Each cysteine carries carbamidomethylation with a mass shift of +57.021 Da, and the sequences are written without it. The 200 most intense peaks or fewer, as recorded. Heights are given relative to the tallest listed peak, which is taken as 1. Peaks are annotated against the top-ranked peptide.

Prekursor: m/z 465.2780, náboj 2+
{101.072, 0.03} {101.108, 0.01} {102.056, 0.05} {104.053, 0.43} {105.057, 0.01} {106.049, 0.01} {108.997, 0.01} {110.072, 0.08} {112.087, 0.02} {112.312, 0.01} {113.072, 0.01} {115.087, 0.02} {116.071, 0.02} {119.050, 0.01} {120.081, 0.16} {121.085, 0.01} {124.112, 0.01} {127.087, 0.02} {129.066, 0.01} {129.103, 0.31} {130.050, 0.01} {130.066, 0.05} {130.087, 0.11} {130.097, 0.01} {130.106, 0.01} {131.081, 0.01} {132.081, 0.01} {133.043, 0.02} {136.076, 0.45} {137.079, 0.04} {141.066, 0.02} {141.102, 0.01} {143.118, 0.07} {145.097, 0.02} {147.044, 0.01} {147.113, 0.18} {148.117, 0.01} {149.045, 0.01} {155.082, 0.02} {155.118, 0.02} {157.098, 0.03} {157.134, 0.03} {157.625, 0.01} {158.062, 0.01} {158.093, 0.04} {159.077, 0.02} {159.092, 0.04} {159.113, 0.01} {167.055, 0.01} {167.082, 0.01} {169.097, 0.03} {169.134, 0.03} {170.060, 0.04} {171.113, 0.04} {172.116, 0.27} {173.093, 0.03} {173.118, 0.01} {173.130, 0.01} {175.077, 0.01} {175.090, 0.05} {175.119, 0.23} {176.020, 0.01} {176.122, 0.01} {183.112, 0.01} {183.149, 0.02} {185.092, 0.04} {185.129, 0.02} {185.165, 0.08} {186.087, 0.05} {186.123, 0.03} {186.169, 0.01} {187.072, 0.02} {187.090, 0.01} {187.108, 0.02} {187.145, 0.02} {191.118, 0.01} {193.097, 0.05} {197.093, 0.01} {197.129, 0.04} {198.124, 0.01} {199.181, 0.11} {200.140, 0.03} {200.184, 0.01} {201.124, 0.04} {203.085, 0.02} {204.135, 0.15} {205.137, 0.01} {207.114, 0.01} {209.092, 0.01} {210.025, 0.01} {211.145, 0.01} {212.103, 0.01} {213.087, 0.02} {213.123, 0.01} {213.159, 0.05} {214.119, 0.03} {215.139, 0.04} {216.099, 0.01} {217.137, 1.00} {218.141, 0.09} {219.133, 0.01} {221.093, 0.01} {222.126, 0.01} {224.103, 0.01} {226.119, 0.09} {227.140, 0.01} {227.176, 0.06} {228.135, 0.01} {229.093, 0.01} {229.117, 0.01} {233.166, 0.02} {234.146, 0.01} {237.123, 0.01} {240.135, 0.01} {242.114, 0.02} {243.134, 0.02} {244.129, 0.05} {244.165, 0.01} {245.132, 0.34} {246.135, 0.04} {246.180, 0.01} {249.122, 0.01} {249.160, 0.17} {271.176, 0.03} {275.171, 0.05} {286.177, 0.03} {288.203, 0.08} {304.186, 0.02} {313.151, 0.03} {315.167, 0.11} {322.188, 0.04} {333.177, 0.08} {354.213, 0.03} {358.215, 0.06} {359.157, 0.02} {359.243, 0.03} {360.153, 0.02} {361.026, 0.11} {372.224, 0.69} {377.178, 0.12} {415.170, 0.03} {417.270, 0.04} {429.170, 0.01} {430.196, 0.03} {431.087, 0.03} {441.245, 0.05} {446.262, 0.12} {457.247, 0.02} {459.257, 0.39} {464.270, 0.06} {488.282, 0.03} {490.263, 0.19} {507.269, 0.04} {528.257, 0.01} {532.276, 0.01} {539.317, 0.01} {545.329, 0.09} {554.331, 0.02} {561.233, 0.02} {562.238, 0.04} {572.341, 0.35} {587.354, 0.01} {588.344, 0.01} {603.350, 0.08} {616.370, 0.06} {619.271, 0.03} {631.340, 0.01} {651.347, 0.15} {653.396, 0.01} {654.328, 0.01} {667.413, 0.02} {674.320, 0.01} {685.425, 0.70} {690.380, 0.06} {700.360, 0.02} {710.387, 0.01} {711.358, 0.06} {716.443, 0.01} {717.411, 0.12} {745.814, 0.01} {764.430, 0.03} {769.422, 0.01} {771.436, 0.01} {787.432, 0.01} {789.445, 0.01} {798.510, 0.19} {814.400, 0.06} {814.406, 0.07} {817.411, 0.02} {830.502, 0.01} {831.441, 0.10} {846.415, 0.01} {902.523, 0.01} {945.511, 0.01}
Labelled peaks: y1+ +K 147.11; y3+ +GA 275.17; y4+ +P 372.22; y5+ +S 459.26; y6+ +L 572.34; y7+ +L 685.43; y8+ +L 798.51; b2+ +ML 245.13; b3+ +L 358.22; y1-H2O+ 129.10; y1-NH3+ 130.09; y2-H2O+ 200.14; y2-NH3+ 201.12; y4-H2O+ 354.21; y5-H2O+ 441.25; y6-H2O+ 554.33; y7-H2O+ 667.41; a2+ 217.14; int. GA-CO 101.07; int. PG-CO 127.09; int. GA 129.07; int. PG 155.08; int. SP-CO 157.10; int. SP-H2O 167.08; int. SP 185.09; int. LL-CO 199.18; int. SPG-H2O 224.10; int. PGA 226.12; int. LL 227.18; int. SPG 242.11; int. SPGA 313.15; imm. K 101.11; imm. M 104.05; imm. M isotope 105.06; y1+ isotope 148.12; int. LL-CO isotope 200.18; a2+ isotope 218.14; b2+ isotope 246.14
Best match: MLLLSPGAK - 99%
Calculated mass: 928.5416 Da
Explained intensity: 50%
Backbone bonds with an ion: 7 of 8
Source protein: Paraflagellar rod component (Tb08.29O9.260, Q580G8)
Position in protein: 756-764
Order taken from the database: G7-A8

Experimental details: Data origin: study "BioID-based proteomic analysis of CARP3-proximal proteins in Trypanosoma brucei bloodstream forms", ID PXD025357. organism=Trypanosoma brucei. The protein sample was treated with trypsin for digestion. MS used: Q Exactive. Fragments with a clear isotope pattern were recalculated as singly charged ions.